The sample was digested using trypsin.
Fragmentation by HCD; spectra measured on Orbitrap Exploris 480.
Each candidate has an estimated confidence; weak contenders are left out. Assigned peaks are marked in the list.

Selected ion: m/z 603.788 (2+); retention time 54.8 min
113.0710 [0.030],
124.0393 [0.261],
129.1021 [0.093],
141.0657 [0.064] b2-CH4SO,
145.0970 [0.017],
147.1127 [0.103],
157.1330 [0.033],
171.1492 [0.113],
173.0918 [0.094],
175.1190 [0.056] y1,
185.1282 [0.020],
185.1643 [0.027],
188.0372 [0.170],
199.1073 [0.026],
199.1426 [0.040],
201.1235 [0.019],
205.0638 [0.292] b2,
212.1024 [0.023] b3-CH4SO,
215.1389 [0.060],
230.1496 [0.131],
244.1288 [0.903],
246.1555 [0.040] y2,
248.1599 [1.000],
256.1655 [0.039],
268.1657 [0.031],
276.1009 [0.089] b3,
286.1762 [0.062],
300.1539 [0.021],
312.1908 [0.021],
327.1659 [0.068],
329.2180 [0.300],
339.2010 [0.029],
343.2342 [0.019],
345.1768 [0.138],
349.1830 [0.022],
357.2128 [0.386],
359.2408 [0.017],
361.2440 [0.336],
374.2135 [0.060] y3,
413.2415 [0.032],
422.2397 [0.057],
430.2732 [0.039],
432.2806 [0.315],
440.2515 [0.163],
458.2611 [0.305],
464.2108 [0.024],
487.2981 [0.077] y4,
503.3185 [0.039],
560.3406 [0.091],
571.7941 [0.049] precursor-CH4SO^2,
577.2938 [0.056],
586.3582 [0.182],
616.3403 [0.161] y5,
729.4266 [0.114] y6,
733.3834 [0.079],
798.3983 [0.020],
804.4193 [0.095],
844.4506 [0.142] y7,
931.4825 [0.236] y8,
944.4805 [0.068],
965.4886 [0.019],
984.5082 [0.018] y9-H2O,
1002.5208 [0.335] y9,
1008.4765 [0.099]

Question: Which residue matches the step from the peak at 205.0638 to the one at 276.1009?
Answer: The interval measures 71.0371 and matches alanine (A), residue mass 71.0371.

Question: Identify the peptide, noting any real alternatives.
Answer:
1) GM(ox)ASDIEIQAR - 90%
Another precursor seems to contribute: VVGM(ox)AGVLDSSR, charge 2, m/z 603.82; its peaks: b2 at 199.14, b3 at 256.17, y3 at 349.18, y4 at 464.21, y5 at 577.29, y7 at 733.38, y8 at 804.42, y10 at 1008.48